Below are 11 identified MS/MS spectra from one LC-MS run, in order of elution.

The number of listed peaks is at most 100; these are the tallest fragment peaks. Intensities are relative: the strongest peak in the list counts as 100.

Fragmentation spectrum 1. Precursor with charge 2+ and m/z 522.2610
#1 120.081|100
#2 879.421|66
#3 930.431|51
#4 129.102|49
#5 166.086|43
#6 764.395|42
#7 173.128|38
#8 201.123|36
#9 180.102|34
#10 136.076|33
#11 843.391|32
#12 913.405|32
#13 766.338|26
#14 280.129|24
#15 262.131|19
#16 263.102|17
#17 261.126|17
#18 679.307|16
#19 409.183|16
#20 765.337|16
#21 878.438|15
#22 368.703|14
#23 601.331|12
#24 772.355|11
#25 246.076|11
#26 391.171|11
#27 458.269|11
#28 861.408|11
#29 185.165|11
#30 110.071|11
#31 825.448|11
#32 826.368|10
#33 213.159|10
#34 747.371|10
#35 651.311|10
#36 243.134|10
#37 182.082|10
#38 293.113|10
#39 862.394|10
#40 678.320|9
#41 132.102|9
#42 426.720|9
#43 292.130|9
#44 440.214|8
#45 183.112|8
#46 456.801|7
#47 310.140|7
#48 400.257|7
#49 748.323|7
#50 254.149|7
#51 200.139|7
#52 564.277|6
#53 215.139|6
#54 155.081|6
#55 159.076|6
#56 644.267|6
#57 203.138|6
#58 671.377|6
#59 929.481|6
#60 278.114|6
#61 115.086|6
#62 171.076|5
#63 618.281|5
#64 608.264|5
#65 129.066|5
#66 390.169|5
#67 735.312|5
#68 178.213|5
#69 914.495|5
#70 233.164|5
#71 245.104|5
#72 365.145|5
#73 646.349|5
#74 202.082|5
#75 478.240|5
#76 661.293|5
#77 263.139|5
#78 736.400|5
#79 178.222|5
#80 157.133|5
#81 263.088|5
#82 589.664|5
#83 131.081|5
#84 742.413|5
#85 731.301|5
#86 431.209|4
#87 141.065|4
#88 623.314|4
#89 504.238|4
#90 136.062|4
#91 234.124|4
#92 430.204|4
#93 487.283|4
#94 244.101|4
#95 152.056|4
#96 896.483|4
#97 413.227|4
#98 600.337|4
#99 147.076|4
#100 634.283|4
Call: ISAKSNYNF (confidence 99%)
Calculated monoisotopic mass: 1042.5084 Da
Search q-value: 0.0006
Assignments: {"120.081": "imm(F)", "930.431": "y8", "166.086": "y1", "764.395": "b7", "173.128": "a2", "201.123": "b2", "136.076": "imm(Y)", "843.391": "y7", "913.405": "y8-NH3", "280.129": "y2", "263.102": "y2-NH3", "878.438": "b8", "601.331": "b6", "772.355": "y6", "861.408": "b8-NH3", "826.368": "y7-NH3", "747.371": "b7-NH3", "183.112": "b2-H2O", "400.257": "b4", "254.149": "b3-H2O", "200.139": "int. AK", "159.076": "int. SA", "644.267": "y5", "278.114": "int. NY", "365.145": "int. SNY", "202.082": "int. SN", "736.400": "a7", "131.081": "int. SA-CO", "431.209": "b8-NH3(2+)", "141.065": "int. SA-H2O", "487.283": "b5"}

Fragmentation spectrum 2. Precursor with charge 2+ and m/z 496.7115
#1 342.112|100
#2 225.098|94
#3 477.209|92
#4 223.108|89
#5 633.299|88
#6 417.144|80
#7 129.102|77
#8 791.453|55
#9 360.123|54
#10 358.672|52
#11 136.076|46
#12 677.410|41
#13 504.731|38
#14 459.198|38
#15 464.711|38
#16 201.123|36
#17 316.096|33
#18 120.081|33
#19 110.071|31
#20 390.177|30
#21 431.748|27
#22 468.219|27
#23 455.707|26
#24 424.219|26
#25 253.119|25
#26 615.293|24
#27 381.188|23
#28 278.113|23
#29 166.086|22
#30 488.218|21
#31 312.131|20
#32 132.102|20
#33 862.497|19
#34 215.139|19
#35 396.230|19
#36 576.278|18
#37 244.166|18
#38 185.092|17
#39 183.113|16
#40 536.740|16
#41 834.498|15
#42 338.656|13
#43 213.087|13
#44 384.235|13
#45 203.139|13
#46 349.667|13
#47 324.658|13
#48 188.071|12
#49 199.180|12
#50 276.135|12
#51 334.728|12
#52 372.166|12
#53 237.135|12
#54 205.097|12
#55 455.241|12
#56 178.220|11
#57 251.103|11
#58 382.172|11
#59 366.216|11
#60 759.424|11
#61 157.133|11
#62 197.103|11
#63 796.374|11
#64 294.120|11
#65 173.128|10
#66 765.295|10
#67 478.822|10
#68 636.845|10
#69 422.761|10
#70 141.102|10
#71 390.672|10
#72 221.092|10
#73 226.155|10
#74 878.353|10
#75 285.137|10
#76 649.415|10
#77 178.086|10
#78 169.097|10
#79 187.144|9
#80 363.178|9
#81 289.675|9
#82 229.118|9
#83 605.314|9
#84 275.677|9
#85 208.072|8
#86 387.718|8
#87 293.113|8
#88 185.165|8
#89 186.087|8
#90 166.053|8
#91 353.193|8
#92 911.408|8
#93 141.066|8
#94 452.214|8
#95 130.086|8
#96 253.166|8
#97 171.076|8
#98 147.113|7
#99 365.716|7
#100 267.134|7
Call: (-17.03)-QTM(+15.99)GVSHSF (confidence 99%)
Calculated monoisotopic mass: 991.4069 Da
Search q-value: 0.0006
Assignments: {"342.112": "b3-H2O", "477.209": "y4", "633.299": "y6", "417.144": "b4", "360.123": "b3", "358.672": "y7-CH4SO(2+)", "459.198": "y4-H2O", "464.711": "p-CH4SO(2+)", "120.081": "imm(F)", "110.071": "imm(H)", "390.177": "y3", "253.119": "y2", "615.293": "y6-H2O", "381.188": "int. GVSH", "166.086": "y1", "312.131": "int. SHS", "576.278": "y5", "185.092": "a2", "213.087": "b2", "372.166": "y3-H2O", "294.120": "int. SHS-H2O", "390.672": "y7(2+)", "452.214": "b5-CH4SO"}

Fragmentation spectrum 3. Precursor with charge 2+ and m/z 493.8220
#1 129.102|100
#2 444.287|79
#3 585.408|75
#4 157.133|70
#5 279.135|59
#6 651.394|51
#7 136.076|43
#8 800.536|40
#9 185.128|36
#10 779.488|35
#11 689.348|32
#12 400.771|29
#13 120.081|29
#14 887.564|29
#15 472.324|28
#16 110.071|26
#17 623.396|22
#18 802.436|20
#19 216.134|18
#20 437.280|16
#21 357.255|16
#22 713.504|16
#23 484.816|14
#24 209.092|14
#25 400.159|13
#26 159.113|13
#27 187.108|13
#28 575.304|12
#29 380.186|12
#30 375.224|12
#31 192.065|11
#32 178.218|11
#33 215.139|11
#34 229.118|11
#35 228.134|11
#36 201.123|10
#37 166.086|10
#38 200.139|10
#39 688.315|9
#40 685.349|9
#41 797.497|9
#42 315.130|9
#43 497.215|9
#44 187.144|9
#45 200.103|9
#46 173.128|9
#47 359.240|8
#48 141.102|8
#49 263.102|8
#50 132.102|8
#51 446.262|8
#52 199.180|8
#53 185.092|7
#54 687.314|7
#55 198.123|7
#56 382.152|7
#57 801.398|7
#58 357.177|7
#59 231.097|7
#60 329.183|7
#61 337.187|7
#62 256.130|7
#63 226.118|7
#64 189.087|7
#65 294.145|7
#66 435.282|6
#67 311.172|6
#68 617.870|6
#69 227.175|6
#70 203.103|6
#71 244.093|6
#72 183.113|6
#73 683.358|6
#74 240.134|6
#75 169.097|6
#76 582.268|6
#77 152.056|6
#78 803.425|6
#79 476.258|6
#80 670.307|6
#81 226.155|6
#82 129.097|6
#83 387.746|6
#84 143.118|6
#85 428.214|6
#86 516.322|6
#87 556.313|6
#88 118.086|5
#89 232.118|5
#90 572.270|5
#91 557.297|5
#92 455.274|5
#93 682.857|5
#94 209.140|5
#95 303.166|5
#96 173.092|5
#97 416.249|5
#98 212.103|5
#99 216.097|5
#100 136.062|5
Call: VSSKILRAI (confidence 99%)
Calculated monoisotopic mass: 985.6284 Da
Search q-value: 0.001
Assignments: {"444.287": "y8(2+)", "585.408": "y5", "800.536": "y7", "185.128": "y2-H2O", "400.771": "y7(2+)", "887.564": "y8", "472.324": "y4", "357.255": "y6(2+)", "713.504": "y6", "484.816": "p-H2O(2+)", "159.113": "a2", "187.108": "b2", "359.240": "y3", "132.102": "y1", "256.130": "b3-H2O", "435.282": "y8-H2O(2+)", "169.097": "b2-H2O", "303.166": "int. SSK", "416.249": "int. SSKI"}

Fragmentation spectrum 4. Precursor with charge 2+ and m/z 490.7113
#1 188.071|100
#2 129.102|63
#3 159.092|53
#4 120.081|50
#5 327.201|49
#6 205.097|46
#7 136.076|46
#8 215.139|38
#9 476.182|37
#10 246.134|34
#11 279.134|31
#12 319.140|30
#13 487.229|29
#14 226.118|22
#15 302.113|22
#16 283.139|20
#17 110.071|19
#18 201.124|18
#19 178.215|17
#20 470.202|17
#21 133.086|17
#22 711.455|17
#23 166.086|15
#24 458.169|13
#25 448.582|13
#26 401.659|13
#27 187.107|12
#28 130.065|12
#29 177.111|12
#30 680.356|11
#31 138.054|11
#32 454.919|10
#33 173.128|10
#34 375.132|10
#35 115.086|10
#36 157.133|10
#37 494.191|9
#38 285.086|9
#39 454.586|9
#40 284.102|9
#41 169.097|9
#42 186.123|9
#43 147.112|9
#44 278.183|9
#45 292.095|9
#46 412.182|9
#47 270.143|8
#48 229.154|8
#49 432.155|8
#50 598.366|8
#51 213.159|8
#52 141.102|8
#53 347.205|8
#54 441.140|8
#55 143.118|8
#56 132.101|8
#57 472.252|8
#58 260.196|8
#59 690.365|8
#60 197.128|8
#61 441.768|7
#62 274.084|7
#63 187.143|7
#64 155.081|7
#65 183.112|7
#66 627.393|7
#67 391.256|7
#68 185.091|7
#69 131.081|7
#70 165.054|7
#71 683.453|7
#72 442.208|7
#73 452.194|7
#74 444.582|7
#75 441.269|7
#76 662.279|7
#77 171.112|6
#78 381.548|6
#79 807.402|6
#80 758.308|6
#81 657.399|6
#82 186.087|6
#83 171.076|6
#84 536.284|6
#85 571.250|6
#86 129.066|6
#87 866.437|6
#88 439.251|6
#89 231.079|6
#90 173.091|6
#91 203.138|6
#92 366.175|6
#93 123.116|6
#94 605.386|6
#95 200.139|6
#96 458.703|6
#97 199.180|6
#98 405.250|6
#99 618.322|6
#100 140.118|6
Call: GSM(+15.99)TTPANW (confidence 99%)
Calculated monoisotopic mass: 979.4069 Da
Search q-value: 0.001
Assignments: {"159.092": "imm(W)", "205.097": "y1", "476.182": "b5-H2O", "319.140": "y2", "487.229": "y4", "302.113": "y2-NH3", "283.139": "int. PAN", "470.202": "y4-NH3", "375.132": "b4-H2O", "494.191": "b5", "292.095": "b3", "270.143": "int. TPA", "274.084": "b3-H2O", "662.279": "b7", "758.308": "b8-H2O", "571.250": "y5-NH3"}

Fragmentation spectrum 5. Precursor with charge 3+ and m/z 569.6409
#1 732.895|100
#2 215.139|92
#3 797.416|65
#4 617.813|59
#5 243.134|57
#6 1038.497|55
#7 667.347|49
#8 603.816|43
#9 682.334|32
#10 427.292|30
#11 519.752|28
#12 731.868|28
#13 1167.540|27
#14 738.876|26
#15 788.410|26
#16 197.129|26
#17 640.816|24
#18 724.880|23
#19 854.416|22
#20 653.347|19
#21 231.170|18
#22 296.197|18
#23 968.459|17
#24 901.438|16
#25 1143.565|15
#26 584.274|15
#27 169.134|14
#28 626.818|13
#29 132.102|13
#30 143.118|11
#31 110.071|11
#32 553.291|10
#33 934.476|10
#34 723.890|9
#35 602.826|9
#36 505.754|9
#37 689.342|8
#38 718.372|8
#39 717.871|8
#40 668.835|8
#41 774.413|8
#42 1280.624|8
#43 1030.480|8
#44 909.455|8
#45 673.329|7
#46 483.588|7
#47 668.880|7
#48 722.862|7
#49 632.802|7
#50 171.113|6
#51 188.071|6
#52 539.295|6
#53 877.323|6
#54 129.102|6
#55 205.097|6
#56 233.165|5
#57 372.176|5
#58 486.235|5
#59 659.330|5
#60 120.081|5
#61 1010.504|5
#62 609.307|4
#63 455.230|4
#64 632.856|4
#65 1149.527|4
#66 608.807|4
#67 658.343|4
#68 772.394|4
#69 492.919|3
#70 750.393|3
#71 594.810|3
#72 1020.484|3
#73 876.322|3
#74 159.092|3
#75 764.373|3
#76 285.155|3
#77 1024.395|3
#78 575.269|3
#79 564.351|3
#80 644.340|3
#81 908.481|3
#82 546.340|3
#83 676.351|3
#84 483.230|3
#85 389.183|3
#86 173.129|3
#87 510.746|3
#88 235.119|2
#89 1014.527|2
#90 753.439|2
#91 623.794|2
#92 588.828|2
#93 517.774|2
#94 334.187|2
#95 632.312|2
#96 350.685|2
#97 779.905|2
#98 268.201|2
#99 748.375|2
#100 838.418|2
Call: LEEATRVSQEHPVVL (confidence 99%)
Calculated monoisotopic mass: 1705.8999 Da
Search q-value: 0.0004
Assignments: {"732.895": "y13(2+)", "215.139": "a2", "797.416": "y14(2+)", "243.134": "b2", "427.292": "y4", "738.876": "b13(2+)", "788.410": "b14(2+)", "197.129": "int. PV", "640.816": "b11(2+)", "231.170": "y2", "296.197": "int. PVV", "1143.565": "b10", "169.134": "int. PV-CO", "132.102": "y1", "110.071": "imm(H)", "723.890": "y13-H2O(2+)", "689.342": "b12(2+)", "1280.624": "b11", "372.176": "b3", "632.856": "y11(2+)", "564.351": "y5", "908.481": "y8", "235.119": "int. HP", "1014.527": "b9", "334.187": "int. HPV", "350.685": "b6(2+)", "779.905": "b14-NH3(2+)"}
Probably mixed in: AVNPRDPPSW, 2+, precursor 569.79. Ions: b2 171.113, y1 205.097, b3 285.155, y3 389.183, y4 486.235, b7 750.393, y7 854.416, b9 934.476, y8 968.459

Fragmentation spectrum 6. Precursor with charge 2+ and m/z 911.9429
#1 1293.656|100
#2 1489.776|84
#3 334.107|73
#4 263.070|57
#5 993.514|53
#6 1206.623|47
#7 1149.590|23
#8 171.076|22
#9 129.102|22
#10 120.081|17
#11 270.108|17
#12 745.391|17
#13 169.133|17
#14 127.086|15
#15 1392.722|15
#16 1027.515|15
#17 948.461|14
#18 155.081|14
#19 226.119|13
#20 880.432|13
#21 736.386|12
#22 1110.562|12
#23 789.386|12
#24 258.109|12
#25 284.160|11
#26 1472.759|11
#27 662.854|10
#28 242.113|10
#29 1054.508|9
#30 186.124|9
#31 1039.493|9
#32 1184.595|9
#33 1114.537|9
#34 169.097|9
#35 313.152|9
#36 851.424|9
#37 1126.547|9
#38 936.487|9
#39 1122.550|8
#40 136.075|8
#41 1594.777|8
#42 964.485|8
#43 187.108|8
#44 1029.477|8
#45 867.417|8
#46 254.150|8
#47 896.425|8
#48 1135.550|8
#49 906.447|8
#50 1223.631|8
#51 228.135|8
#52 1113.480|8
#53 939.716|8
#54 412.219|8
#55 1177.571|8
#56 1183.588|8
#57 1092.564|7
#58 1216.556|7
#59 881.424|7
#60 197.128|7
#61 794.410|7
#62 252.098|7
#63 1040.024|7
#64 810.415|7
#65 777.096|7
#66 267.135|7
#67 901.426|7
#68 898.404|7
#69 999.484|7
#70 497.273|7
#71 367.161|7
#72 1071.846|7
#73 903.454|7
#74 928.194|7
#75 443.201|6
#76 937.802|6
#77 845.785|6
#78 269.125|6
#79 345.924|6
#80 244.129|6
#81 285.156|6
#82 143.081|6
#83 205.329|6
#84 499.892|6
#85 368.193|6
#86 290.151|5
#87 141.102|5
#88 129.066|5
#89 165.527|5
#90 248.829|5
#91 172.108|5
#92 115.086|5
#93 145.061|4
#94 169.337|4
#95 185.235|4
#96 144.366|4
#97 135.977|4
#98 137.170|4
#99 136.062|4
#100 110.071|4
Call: M(+15.99)DAPVSGGVGAARSGNLTF (confidence 99%)
Calculated monoisotopic mass: 1821.8679 Da
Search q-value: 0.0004
Assignments: {"1293.656": "y14", "1489.776": "y16", "334.107": "b3", "263.070": "b2", "993.514": "y10", "1206.623": "y13", "1149.590": "y12", "120.081": "imm(F)", "270.108": "b3-CH4SO", "745.391": "y16(2+)", "169.133": "int. PV-CO", "1392.722": "y15", "226.119": "int. VSG-H2O", "736.386": "y16-H2O(2+)", "284.160": "int. PVS", "1472.759": "y16-NH3", "169.097": "int. AP", "936.487": "y9", "187.108": "int. VS", "1029.477": "b12", "228.135": "int. NL", "197.128": "int. PV", "794.410": "y7", "267.135": "y2", "497.273": "int. PVSGGV", "367.161": "b4-CH4SO", "244.129": "int. VSG", "285.156": "int. GNL", "143.081": "int. AA", "141.102": "int. AP-CO", "129.066": "int. GA", "115.086": "int. AA-CO", "145.061": "int. SG"}

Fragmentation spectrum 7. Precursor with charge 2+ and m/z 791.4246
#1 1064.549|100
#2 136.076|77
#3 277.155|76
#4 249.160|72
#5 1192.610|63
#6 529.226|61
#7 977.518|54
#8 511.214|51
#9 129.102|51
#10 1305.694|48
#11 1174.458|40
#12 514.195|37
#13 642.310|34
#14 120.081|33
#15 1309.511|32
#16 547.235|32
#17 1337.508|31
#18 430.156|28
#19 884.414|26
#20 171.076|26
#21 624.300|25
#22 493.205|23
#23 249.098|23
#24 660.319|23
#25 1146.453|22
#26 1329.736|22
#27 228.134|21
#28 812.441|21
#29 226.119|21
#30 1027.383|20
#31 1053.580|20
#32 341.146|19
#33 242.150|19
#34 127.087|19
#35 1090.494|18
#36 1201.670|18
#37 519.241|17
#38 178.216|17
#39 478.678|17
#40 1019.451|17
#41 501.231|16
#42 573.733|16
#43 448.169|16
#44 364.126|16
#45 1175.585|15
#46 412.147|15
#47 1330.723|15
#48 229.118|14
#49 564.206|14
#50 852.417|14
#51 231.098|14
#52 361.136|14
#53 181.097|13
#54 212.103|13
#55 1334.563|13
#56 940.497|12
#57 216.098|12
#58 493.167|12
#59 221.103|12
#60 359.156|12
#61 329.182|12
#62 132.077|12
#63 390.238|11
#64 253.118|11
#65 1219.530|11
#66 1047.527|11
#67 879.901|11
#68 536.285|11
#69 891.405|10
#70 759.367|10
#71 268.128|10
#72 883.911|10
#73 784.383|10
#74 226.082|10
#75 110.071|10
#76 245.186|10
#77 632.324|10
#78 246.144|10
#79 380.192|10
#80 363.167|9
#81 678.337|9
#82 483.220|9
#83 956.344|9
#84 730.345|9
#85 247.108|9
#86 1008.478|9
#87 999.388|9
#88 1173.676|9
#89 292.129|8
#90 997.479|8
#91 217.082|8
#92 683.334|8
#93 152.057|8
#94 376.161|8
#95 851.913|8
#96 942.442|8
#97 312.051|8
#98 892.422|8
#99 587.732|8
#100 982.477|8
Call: YLLQSGQARALQYA (confidence 90%)
Calculated monoisotopic mass: 1580.8311 Da
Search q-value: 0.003
Assignments: {"1064.549": "y10", "136.076": "imm(Y)", "277.155": "b2", "249.160": "a2", "1192.610": "y11", "977.518": "y9", "1305.694": "y12", "1329.736": "b12", "1201.670": "b11", "1175.585": "y11-NH3", "329.182": "int. LQS", "390.238": "b3", "253.118": "y2", "1047.527": "y10-NH3", "536.285": "b10-NH3(2+)", "363.167": "y3-H2O", "1173.676": "a11"}

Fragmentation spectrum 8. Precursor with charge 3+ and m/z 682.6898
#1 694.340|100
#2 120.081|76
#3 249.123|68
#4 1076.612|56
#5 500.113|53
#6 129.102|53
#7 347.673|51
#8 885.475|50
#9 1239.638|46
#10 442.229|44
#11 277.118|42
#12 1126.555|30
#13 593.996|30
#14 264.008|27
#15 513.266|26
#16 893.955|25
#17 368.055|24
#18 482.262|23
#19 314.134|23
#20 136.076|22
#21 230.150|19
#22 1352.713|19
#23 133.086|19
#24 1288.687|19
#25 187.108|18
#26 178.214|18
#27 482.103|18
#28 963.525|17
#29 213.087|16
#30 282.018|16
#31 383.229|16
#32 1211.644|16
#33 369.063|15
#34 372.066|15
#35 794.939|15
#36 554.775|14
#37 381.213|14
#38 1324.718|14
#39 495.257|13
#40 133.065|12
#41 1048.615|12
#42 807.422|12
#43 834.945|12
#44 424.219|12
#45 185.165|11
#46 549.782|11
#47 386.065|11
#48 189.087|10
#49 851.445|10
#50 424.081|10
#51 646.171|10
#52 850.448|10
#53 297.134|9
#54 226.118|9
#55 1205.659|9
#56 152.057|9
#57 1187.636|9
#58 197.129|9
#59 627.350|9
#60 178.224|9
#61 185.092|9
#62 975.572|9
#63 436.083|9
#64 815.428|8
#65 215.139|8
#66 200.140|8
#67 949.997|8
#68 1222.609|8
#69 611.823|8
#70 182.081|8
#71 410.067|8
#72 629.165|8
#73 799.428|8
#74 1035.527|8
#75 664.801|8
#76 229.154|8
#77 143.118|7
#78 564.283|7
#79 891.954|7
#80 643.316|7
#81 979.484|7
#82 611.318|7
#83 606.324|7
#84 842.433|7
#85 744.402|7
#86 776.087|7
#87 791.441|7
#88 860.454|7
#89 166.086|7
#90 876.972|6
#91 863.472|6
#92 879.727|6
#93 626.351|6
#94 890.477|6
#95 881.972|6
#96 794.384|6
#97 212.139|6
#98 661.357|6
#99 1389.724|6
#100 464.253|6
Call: FETATLRSGYLLPDTKAY (confidence 99%)
Calculated monoisotopic mass: 2045.0470 Da
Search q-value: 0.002
Assignments: {"694.340": "y6", "120.081": "imm(F)", "249.123": "a2", "347.673": "y6(2+)", "885.475": "y16(2+)", "1239.638": "b11", "442.229": "int. PDTK", "277.118": "b2", "1126.555": "b10", "513.266": "int. PDTKA", "482.262": "y4", "314.134": "int. PDT", "136.076": "imm(Y)", "1352.713": "b12", "1211.644": "a11", "554.775": "b10-H2O(2+)", "381.213": "y3", "1324.718": "a12", "807.422": "y7", "834.945": "y15(2+)", "949.997": "y17(2+)", "1222.609": "b11-NH3", "611.823": "b11-H2O(2+) M+1", "182.081": "y1", "799.428": "y14(2+)", "611.318": "b11-H2O(2+)", "464.253": "y4-H2O"}

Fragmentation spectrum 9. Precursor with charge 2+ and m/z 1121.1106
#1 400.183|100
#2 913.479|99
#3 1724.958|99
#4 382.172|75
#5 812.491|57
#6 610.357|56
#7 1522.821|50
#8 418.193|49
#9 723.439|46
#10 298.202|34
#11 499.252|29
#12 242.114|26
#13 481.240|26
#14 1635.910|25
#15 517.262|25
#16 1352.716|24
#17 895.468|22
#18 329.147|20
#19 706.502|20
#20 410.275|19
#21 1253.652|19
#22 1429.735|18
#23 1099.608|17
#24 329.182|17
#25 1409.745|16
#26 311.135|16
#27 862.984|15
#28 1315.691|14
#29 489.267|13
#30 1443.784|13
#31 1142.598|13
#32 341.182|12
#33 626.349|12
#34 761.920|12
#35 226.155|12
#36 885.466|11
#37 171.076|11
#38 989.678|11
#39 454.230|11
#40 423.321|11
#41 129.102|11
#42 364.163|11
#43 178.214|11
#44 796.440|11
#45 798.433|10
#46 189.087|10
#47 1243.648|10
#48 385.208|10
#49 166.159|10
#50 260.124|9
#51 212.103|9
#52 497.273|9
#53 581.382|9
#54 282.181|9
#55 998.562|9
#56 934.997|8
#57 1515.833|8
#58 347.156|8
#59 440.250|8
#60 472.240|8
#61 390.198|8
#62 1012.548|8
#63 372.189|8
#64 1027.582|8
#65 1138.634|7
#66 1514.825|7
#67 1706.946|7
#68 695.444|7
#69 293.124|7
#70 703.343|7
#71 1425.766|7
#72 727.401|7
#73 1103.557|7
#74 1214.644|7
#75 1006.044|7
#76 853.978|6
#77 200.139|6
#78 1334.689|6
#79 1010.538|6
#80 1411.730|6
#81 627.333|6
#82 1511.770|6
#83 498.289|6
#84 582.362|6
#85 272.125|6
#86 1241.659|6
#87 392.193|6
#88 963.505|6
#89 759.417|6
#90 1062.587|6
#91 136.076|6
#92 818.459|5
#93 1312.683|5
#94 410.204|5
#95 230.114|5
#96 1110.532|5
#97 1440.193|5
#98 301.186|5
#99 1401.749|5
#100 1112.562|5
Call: STASAVPLAKTDTWPKDVGILA (confidence 99%)
Calculated monoisotopic mass: 2240.2052 Da
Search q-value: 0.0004
Assignments: {"400.183": "b5-H2O", "1724.958": "y16", "812.491": "y8", "610.357": "int. PKDVGI", "418.193": "b5", "499.252": "b6-H2O", "242.114": "b3-H2O", "517.262": "b6", "329.147": "b4-H2O", "410.275": "int. PLAK", "1429.735": "b14", "1099.608": "y10", "329.182": "int. ASAV", "862.984": "y16(2+)", "1315.691": "y12", "489.267": "a6", "1443.784": "y13", "1142.598": "b12", "341.182": "int. PKD", "626.349": "int. PLAKTD", "226.155": "int. PK", "885.466": "b17(2+)", "171.076": "b2-H2O", "798.433": "b9", "189.087": "b2", "1243.648": "b13", "385.208": "int. DVGI", "260.124": "b3", "212.103": "int. ASA-H2O", "497.273": "int. PKDVG", "282.181": "int. PLA", "998.562": "y9", "934.997": "b18(2+)", "1515.833": "y14 M+1", "347.156": "b4", "440.250": "int. PKDV", "390.198": "a5", "1027.582": "b11", "1514.825": "y14", "1706.946": "y16-H2O", "1425.766": "y13-H2O", "727.401": "b8", "1214.644": "y11", "853.978": "y16-H2O(2+)", "200.139": "int. AK", "1010.538": "b11-NH3", "1411.730": "b14-H2O", "272.125": "int. DVG", "963.505": "b19(2+)", "230.114": "int. ASA", "301.186": "int. AKT"}

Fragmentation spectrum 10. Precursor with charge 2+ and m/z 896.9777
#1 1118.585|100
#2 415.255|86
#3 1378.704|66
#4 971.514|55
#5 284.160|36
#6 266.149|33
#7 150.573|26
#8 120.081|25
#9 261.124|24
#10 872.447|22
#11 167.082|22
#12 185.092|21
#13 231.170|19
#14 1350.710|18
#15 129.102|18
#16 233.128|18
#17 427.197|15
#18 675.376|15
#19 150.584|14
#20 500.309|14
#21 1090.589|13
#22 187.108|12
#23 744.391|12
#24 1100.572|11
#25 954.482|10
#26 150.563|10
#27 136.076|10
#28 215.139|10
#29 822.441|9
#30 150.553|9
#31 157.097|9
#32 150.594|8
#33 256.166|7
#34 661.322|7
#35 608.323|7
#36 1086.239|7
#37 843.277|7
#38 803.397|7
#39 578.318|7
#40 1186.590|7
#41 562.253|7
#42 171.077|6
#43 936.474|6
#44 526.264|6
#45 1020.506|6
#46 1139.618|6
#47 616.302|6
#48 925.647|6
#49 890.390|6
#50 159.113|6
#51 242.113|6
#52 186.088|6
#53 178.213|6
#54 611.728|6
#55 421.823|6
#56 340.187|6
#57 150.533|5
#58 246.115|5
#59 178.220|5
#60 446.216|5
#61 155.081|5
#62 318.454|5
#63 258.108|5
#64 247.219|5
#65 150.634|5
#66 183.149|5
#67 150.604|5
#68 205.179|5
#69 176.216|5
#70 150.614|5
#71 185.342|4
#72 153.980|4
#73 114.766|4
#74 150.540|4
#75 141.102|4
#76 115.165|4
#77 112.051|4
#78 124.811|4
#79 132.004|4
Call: KGQLTTDQVFPYPSVL (confidence 90%)
Calculated monoisotopic mass: 1791.9407 Da
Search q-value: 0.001
Assignments: {"1118.585": "b10", "415.255": "y4", "1378.704": "b12", "971.514": "b9", "284.160": "int. PSV", "266.149": "int. PSV-H2O", "120.081": "imm(F)", "261.124": "int. PY", "872.447": "b8", "167.082": "int. PS-H2O", "185.092": "int. PS", "231.170": "y2", "1350.710": "a12", "233.128": "int. PY-CO", "675.376": "y6", "1090.589": "a10", "187.108": "int. SV", "744.391": "b7", "1100.572": "b10-H2O", "954.482": "b9-NH3", "136.076": "imm(Y)", "215.139": "int. LT", "822.441": "y7", "157.097": "int. PS-CO", "608.323": "b11(2+)", "578.318": "y5", "159.113": "int. SV-CO", "186.088": "int. GQ"}

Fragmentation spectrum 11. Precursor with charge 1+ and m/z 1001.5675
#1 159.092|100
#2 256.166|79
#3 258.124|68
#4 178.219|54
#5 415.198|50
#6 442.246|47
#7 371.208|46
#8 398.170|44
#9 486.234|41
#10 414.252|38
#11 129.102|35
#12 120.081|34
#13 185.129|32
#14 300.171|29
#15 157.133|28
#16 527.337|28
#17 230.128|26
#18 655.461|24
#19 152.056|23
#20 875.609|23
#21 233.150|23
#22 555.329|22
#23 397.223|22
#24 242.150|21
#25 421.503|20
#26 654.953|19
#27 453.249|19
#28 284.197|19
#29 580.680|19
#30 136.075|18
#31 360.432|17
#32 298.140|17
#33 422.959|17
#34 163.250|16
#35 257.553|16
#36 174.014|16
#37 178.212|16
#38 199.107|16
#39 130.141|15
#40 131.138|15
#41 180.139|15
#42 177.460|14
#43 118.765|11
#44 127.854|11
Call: ALAWLDVTL (confidence 98%)
Calculated monoisotopic mass: 1000.5593 Da
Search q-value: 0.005
Assignments: {"159.092": "imm(W)", "256.166": "b3", "415.198": "int. WLD", "442.246": "b4", "371.208": "int. LAW", "486.234": "int. AWLD", "414.252": "a4", "185.129": "b2", "157.133": "a2", "527.337": "a5", "233.150": "y2", "555.329": "b5"}

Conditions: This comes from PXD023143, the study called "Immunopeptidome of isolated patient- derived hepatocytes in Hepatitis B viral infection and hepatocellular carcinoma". Taxonomy: Homo sapiens. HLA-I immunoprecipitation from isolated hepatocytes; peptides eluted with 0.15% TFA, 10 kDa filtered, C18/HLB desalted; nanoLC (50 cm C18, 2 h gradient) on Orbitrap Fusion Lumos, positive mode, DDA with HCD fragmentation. Sample conditions: extract: HLA-I bound peptides (immunoprecipitation). There was no protease digestion in this experiment. Peptides were fragmented with HCD and the spectra were recorded on Orbitrap Fusion Lumos.